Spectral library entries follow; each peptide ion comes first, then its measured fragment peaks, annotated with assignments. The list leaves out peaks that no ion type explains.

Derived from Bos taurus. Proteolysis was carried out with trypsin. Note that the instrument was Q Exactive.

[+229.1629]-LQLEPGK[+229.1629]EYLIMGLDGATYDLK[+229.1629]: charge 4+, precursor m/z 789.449
picco 101.0709: 10 "imm(Q)"
picco 102.0548: 8 "imm(E)"
picco 104.0526: 14 "imm(M)"
picco 136.0757: 80 "imm(Y)"
picco 143.1179: 9 "int GL-CO"
picco 171.1128: 10 "int GL"
picco 230.1702: 65 "whole tag"
picco 237.1231: 23 "int TY-CO"
picco 265.1183: 7 "int TY"
picco 286.1389: 8 "int GLD"
picco 343.2541: 15 "b1"
picco 376.2757: 100 "y1"
picco 380.1451: 7 "int TYD"
picco 471.3113: 16 "b2"
picco 489.3596: 69 "y2"
picco 584.3978: 16 "b3"
picco 604.3871: 73 "y3"
picco 677.4119: 21 "b8++"
picco 713.4396: 30 "b4"
picco 758.9461: 39 "b9++"
picco 767.4495: 40 "y4"
picco 815.4847: 75 "b10++"
picco 868.4984: 26 "y5"
picco 872.0276: 56 "b11++"
picco 937.5428: 19 "b12++"
picco 966.0579: 34 "b13++"
picco 996.5519: 8 "y7"
picco 1022.6025: 9 "b14++"
picco 1080.1150: 14 "b15++"
picco 1108.6251: 11 "b16++"
picco 1144.1400: 7 "b17++"
picco 1185.6558: 7 "b18-H2O++"
Reliability: 99%

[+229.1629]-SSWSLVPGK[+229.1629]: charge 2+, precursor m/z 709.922
picco 159.0915: 16 "imm(W)"
picco 230.1700: 100 "whole tag"
picco 289.2066: 4 "a1"
picco 317.2023: 15 "b1"
picco 376.2759: 30 "y1"
picco 404.2324: 7 "b2"
picco 433.2996: 3 "y2"
picco 530.3492: 45 "y3"
picco 562.3187: 5 "a3"
picco 590.3093: 6 "b3"
picco 629.4214: 5 "y4"
picco 677.3433: 11 "b4"
picco 701.4215: 4 "p-NH3++"
picco 762.4371: 5 "a5"
picco 772.4254: 4 "b5-H2O"
picco 790.4293: 16 "b5"
picco 829.5379: 3 "y6"
picco 889.4983: 15 "b6"
Reliability: 99%